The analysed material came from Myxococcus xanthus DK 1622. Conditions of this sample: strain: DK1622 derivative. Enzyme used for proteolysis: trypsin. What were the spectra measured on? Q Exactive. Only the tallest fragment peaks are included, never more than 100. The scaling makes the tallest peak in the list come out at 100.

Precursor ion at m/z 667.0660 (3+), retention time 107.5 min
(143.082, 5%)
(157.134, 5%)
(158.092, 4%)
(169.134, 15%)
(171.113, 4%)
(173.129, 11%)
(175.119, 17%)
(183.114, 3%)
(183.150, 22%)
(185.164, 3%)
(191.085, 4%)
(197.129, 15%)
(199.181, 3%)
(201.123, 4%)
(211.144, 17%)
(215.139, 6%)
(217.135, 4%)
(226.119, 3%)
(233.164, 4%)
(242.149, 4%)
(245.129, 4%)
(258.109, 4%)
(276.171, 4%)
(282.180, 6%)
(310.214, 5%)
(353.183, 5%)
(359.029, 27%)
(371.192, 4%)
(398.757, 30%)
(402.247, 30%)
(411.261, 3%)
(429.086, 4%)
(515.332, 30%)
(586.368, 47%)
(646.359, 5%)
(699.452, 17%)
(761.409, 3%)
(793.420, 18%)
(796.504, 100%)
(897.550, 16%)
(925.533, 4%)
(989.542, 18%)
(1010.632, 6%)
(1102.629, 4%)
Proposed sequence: FKEQIFPVLTPLAIGLGR
How sure: confident
Modified residues: none
Formula: C96H155N23O23
Precursor error: +4.8 ppm
Intensity explained: 85%
Bond coverage: 11 of 17
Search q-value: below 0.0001
Source protein: Polyphosphate kinase (ppk, Q1DG84)
Observed mass: 1998.176 Da
Fragment ions: 158.092 is y1-NH3+, 169.134 is internal PV-CO, 171.113 is internal IG, 175.119 is y1+, 183.150 is internal PL-CO, 197.129 is internal PV, 211.144 is internal PL, 215.139 is internal LT, 217.135 is internal FP-CO, 242.149 is internal QI, 245.129 is internal FP, 258.109 is internal EQ, 276.171 is b2+, 282.180 is internal PLA, 310.214 is internal PVL, 353.183 is internal EQI-H2O, 371.192 is internal EQI, 398.757 is y8++, 402.247 is y4+, 411.261 is internal PVLT, 515.332 is y5+, 586.368 is y6+, 646.359 is b5+, 699.452 is y7+, 793.420 is b6+, 796.504 is y8+, 897.550 is y9+, 989.542 is b8+, 1010.632 is y10+, 1102.629 is b9+